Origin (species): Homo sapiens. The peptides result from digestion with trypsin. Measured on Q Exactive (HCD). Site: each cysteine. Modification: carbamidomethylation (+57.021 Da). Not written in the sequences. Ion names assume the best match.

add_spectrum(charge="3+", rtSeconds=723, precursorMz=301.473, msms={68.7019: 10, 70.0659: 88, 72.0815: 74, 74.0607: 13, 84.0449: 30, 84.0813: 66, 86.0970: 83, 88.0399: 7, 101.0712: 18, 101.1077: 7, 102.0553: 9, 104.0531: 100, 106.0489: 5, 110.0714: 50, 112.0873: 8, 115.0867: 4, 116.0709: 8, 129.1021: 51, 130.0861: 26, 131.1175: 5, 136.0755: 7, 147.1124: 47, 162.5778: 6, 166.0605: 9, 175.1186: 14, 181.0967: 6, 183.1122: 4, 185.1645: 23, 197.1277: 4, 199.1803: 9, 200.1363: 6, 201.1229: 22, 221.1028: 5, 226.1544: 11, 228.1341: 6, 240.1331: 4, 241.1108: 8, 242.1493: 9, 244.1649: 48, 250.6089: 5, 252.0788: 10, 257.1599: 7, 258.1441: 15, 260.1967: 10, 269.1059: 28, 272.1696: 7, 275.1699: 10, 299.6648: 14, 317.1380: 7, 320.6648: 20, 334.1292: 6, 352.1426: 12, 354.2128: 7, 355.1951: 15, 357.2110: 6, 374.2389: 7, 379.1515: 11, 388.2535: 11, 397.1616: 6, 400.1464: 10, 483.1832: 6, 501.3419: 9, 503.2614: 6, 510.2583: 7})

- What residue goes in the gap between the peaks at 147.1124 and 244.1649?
  For a gap of 97.0525, the match is proline (P), with residue mass 97.0528.

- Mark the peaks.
  immonium M at 104.0531; immonium P at 70.0659; immonium K-NH3 at 84.0813; y1-H2O+ at 129.1021; immonium H at 110.0714; y2+ at 244.1649; y1+ at 147.1124; immonium Q-NH3 at 84.0449; y1-NH3+ at 130.0861; y5++ at 320.6648; immonium Q at 101.0712; y3-NH3+ at 355.1951; y1++ at 74.0607; y2-H2O+ at 226.1544; b3+ at 400.1464; y3-H2O+ at 354.2128; immonium K at 101.1077; y4+ at 503.2614; internal-HMQ at 397.1616

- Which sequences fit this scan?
  MMHMQPK
ID confidence: 90%